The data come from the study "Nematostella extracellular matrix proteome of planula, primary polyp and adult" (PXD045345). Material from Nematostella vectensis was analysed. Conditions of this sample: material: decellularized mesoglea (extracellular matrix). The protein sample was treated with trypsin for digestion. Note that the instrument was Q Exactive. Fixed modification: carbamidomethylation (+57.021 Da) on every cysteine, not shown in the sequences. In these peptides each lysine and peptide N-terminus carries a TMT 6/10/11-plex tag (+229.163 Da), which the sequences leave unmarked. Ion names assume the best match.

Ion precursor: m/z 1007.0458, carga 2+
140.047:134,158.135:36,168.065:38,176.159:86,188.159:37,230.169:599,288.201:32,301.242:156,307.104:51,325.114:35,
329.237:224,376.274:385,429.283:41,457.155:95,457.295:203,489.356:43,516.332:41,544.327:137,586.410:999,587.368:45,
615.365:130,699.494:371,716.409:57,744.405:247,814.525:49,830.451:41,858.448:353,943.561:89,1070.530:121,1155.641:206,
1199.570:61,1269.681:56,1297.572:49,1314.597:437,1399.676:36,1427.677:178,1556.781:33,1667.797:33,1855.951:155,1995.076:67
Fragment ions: 230.169 -> whole tag; 301.242 -> a1; 329.237 -> b1; 376.274 -> y1; 457.155 -> int. PDED; 457.295 -> b2; 489.356 -> y2; 516.332 -> a3; 544.327 -> b3; 586.410 -> y3; 587.368 -> a4; 615.365 -> b4; 699.494 -> y4; 716.409 -> a5; 744.405 -> b5; 814.525 -> y5; 830.451 -> a6; 858.448 -> b6; 943.561 -> y6; 1070.530 -> b8; 1155.641 -> y8; 1199.570 -> b9; 1269.681 -> y9; 1297.572 -> b10-NH3; 1314.597 -> b10; 1399.676 -> a11; 1427.677 -> b11; 1556.781 -> y12
Proposed sequence: VQSAENPDEDIPLK, 99%
Modifications: only the fixed ones; Formula: C82[13C]8H147N19[15N]2O30; Precursor mass error: -3.0 ppm; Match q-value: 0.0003; Protein match: FERM, RhoGEF and pleckstrin domain-containing protein 2 (NEMVEDRAFT_v1g216385, A7SRN5); Location: 440-453; Residues the ladder does not order: P7-D8